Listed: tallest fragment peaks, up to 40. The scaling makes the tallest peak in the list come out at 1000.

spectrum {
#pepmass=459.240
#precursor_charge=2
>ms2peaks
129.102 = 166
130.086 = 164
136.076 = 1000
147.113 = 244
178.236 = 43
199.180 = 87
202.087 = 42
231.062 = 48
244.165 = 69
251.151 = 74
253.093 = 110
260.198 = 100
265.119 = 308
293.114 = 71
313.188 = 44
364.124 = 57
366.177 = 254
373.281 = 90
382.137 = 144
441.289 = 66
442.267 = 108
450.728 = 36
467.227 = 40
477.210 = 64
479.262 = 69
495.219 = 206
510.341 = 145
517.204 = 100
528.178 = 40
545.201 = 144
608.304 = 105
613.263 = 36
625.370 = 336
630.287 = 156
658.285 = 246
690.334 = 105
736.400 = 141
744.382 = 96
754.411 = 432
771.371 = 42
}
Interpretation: YEDHLIK (0.99)
Modified residues: none | Theoretical neutral mass: 916.4654 Da | From protein: Uncharacterized protein LOC113494674 (LOC113494674, A0A7E5VKN5) | Residues: 54-60 | Organism: Trichoplusia ni | Residues whose order the peaks leave open: none
Matched peaks:
  129.102 y1-H2O
  130.086 y1-NH3
  136.076 immonium Y
  147.113 y1
  251.151 int HL
  253.093 int DH
  260.198 y2
  265.119 a2
  293.114 b2
  313.188 y5^2+
  364.124 int EDH-H2O
  366.177 int DHL
  373.281 y3
  382.137 int EDH
  450.728 prec-NH3^2+
  479.262 int DHLI
  495.219 int EDHL
  510.341 y4
  517.204 a4
  545.201 b4
  625.370 y5
  630.287 a5
  658.285 b5
  736.400 y6-H2O
  754.411 y6
  771.371 b6

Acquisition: Organisms in this study: Spodoptera frugiperda and Trichoplusia ni. Recorded for this sample: strain: High Five; material: cells; extract: tryptic peptides, high pH reversed-phase prefractionated; method: MaxQuant Andromeda peak list, HCD FTMS. The digestion used trypsin. Charge deconvolution was applied to those fragments whose charge was readable.